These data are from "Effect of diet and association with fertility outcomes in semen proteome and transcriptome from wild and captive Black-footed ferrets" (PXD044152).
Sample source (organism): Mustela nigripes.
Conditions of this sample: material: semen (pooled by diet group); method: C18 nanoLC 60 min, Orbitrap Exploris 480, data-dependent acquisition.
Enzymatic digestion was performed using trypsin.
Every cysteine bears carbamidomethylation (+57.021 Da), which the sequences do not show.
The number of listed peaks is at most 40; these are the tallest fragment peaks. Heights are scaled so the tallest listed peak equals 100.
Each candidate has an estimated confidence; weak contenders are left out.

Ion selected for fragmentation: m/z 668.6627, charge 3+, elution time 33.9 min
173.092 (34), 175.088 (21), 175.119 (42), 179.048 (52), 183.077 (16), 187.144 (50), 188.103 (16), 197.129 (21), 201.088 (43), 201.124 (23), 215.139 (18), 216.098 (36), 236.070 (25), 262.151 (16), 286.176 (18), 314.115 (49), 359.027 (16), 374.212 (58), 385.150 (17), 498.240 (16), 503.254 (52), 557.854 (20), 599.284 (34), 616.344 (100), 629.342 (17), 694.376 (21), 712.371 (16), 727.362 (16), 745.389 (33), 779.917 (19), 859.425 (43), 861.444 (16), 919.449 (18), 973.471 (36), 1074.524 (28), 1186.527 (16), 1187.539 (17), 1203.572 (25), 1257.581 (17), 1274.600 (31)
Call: EAMALTIAETNNELEAQR (confident, 99%)
Molecular formula: C82H138N24O32S | Calculated mass: 2002.9630 Da | Bonds covered: 11 of 17
Fragment annotation: 173.09: a2 | 175.12: y1 | 183.08: b2-H2O | 187.14: LT-CO internal | 188.10: TN-CO internal | 197.13: LT-H2O internal | 201.09: b2 | 215.14: LT internal | 216.10: TN internal | 286.18: ALT internal | 314.12: b3-H2O | 374.21: y3 | 385.15: b4-H2O | 498.24: b5-H2O | 503.25: y4 | 599.28: b6-H2O | 616.34: y5 | 712.37: b7-H2O | 727.36: y6-H2O | 745.39: y6 | 859.43: y7 | 973.47: y8 | 1074.52: y9 | 1186.53: y10-NH3 | 1187.54: y10-NH3 M+1 | 1203.57: y10 | 1257.58: y11-NH3 | 1274.60: y11